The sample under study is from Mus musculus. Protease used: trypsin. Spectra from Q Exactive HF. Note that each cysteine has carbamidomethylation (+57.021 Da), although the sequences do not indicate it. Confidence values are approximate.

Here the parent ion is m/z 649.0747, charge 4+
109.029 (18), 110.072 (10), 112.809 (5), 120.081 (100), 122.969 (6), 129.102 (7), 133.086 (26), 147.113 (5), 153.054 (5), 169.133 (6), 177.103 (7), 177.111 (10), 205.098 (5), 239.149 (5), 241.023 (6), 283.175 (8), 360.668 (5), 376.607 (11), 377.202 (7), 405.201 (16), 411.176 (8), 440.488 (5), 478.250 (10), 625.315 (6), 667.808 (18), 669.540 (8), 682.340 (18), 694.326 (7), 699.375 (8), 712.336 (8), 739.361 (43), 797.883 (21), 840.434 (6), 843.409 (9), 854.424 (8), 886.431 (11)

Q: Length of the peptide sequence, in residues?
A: It contains 23 residues.

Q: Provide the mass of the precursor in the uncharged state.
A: Mass (neutral) 2592.270 Da, computed as (m/z − 1.00728) × 4.

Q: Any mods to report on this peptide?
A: No, nothing to report.

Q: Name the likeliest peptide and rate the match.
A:
1. SWHSLTPVSSDHLFLFGGFTTEK (0.99)

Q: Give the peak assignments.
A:
110.072  imm(H)
120.081  imm(F)
129.102  y1-H2O
147.113  y1
177.103  int. FG-CO
205.098  int. FG
377.202  y3
405.201  b7 2+
411.176  b3
478.250  y4
625.315  y5
667.808  b12 2+
682.340  y6
694.326  b6-H2O
712.336  b6
739.361  y7
797.883  b14 2+
843.409  y15 2+
854.424  b15 2+
886.431  y8

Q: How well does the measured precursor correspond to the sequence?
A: That is an error of +1.9 ppm, since the calculated m/z is 649.0735.